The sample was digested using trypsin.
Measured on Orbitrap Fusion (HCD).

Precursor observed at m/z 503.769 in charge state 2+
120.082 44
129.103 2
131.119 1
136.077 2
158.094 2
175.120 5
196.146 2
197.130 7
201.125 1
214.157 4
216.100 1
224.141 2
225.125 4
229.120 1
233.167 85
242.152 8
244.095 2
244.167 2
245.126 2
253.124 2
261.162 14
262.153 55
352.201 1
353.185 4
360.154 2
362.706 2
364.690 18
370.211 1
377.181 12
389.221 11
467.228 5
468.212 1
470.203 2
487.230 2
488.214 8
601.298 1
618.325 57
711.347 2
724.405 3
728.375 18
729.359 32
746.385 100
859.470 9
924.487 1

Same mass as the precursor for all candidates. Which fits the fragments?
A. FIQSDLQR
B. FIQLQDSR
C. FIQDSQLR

Answer: B
Matched b and y ions stand at 6 for A, 9 for B and 6 for C.

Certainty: 99%
Interpreted peaks:
y1 175.120
y2 262.153
y3 377.181
y4++ 253.124
y5 618.325
y6 746.385
y7 859.470
b2 261.162
b3 389.221
y1-NH3 158.094
y2-NH3 245.126
y3-NH3 360.154
y4-H2O 487.230
y4-NH3 488.214
y5-NH3 601.298
y6-NH3 729.359
y6-H2O++ 364.690
a2 233.167
internal IQ-CO 214.157
internal QD-CO 216.100
internal IQ 242.152
internal QD 244.095
internal QLQ 370.211
imm F 120.082